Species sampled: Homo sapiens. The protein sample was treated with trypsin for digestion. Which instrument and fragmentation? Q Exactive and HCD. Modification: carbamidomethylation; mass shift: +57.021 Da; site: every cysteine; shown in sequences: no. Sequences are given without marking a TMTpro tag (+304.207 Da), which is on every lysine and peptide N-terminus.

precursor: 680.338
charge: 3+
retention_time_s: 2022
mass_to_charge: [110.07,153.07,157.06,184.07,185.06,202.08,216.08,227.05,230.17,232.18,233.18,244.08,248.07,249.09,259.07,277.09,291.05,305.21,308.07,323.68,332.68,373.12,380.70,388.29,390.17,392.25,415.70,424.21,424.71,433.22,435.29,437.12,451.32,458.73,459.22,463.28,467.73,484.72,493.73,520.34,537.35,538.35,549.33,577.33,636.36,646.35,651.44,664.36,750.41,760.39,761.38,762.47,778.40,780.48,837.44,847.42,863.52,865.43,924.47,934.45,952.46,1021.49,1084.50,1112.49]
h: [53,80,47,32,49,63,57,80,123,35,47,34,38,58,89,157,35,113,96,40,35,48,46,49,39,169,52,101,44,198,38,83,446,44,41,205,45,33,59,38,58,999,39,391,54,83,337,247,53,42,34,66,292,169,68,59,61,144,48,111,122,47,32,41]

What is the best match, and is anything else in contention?
SANSNSSCM(ox)ELSK [almost certain]

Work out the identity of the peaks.
y1 451.32, y2 538.35, y3 651.44, y4 780.48, b1 392.25, b2 463.28, b3 577.33, b4 664.36, b5 778.40, b6 865.43, b7 952.46, b8 1112.49, y2-18 520.34, y4-18 762.47, y5-64 863.52, b4-18 646.35, b5-18 760.39, b5-17 761.38, b6-18 847.42, b7-18 934.45, a2 435.29, a3 549.33, a4 636.36, a5 750.41, a6 837.44, a7 924.47, a8 1084.50, internal-NS-18 184.07, internal-NS 202.08, internal-SC 248.07, internal-M(ox)E-28 249.09, internal-M(ox)E-18 259.07, internal-M(ox)E 277.09, internal-CM(ox) 308.07, internal-M(ox)EL 390.17, internal-CM(ox)E 437.12, tag ion 305.21